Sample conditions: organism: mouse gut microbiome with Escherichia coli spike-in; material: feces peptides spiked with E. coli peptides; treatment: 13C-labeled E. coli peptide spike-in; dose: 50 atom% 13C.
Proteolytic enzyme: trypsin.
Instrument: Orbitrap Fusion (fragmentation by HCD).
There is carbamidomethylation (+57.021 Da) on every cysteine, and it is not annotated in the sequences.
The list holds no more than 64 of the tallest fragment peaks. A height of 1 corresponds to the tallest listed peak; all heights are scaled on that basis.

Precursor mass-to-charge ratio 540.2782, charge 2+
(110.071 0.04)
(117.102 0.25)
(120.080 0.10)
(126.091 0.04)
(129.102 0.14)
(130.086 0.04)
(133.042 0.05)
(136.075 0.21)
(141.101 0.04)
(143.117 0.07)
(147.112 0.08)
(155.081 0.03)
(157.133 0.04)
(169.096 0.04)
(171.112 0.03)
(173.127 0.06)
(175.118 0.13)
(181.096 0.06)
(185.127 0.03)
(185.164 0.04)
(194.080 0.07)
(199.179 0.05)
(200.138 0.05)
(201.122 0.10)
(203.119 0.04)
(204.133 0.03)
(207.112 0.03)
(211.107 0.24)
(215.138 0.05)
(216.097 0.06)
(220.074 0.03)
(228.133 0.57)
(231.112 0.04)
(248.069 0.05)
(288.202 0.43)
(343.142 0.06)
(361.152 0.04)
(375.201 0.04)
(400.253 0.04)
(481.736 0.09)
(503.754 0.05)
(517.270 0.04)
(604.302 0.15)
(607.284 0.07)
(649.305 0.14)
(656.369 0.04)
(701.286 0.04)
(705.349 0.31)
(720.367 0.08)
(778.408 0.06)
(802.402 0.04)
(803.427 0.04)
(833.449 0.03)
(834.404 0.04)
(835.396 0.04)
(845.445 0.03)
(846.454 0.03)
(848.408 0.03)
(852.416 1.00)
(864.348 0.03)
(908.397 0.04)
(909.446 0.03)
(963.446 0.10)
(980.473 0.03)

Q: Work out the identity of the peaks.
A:
y1 +R 175.118
y2 +I 288.202
y4 +ND 517.270
y5 +S 604.302
y6 +T 705.349
y7 +F 852.416
y8 +Q 980.473
b2 +VQ 228.133
b3 +F 375.201
y7-H2O 834.404
y7-NH3 835.396
y8-NH3 963.446
y8-H2O^2+ 481.736
b2-NH3 211.107
a2 200.138
imm F 120.080

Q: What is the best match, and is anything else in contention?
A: VQFTSNDIR
Assignment confidence: 99%